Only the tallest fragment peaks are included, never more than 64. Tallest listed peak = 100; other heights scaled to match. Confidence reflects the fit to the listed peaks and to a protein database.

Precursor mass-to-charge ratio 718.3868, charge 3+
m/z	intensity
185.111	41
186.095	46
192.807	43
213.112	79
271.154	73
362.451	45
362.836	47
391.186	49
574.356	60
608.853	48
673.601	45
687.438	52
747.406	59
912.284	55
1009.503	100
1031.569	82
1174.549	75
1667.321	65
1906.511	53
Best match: KNDLYIFDLSEQLLNSLK
Conf.: 0.90
Molecular formula: C98H157N23O31; Monoisotopic mass: 2152.1416 Da; Precursor mass error: -1.4 ppm; Explained intensity: 32%; Cleavages seen: 5 of 17; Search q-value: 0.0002; Protein's organism: Saccharomyces cerevisiae; Precursor neutral mass: 2152.139 Da
Peak identities:
185.111	41	n/a
186.095	46	n/a
192.807	43	n/a
213.112	79	n/a
271.154	73	n/a
362.451	45	n/a
362.836	47	n/a
391.186	49	n/a
574.356	60	y5
608.853	48	n/a
673.601	45	n/a
687.438	52	y6
747.406	59	b6
912.284	55	n/a
1009.503	100	b8
1031.569	82	y9
1174.549	75	n/a
1667.321	65	n/a
1906.511	53	n/a

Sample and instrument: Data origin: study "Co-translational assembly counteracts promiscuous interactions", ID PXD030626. Species sampled: Saccharomyces cerevisiae. The proteins underwent trypsin digestion. Run on Orbitrap Fusion Lumos. Processing: isotope clusters collapsed and converted to charge 1; other peaks left as measured.